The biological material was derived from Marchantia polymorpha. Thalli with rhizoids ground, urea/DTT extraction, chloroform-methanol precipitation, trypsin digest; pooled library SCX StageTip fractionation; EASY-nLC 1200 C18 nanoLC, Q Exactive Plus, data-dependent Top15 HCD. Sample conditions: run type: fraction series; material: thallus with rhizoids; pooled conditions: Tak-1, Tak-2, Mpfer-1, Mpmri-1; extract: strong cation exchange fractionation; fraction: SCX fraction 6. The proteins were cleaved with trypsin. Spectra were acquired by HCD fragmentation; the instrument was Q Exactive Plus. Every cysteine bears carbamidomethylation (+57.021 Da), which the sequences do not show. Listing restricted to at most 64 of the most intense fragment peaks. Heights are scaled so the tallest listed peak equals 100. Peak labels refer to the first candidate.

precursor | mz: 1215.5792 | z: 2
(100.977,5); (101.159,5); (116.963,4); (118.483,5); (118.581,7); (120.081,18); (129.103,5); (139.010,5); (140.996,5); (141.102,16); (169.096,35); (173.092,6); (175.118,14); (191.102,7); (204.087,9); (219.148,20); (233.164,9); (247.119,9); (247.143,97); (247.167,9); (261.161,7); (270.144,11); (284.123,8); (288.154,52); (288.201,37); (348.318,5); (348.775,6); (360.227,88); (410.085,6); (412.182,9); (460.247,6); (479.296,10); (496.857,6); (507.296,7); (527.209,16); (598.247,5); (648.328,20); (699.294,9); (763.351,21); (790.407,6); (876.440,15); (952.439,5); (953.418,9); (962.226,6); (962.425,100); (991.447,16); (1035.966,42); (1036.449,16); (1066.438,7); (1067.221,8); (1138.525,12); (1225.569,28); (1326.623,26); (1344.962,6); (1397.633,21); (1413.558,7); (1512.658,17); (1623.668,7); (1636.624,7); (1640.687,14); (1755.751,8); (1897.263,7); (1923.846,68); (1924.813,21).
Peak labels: y1 (175.118) | y2 (288.201) | y4 (460.247) | y6 (648.328) | y7 (763.351) | y8 (876.440) | y9 (991.447) | y10 (1138.525) | y11 (1225.569) | y12 (1326.623) | y13 (1397.633) | y14 (1512.658) | y16 (1755.751) | y18 (1923.846) | y18^2+ (962.425) | y19^2+ (1035.966) | b2 (247.143) | b3 (360.227) | b4 (507.296) | b7 (790.407) | y18-H2O^2+ (953.418) | a2 (219.148) | a4 (479.296) | int PA-CO (141.102) | int PA (169.096) | int AT (173.092) | int PAD (284.123) | int PADQ (412.182) | int PADQD (527.209) | int PADQDA (598.247) | immonium F (120.081)
Top candidate: VFLFPADQDATSFDIDSTGDLR
Confidence in the match: 99%
Could also be: n/a
Modifications: none; Monoisotopic mass: 2429.1387 Da; Share of listed intensity explained: 73%; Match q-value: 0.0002; Source protein: RAF-like serine/threonine-protein kinase PRAF (PRAF, A0A2R6XIK6); Organism: Marchantia polymorpha; Neutral mass: 2429.144 Da; Residues whose order the peaks leave open: V1-F2, P5-A6, S17-T18, G19-D20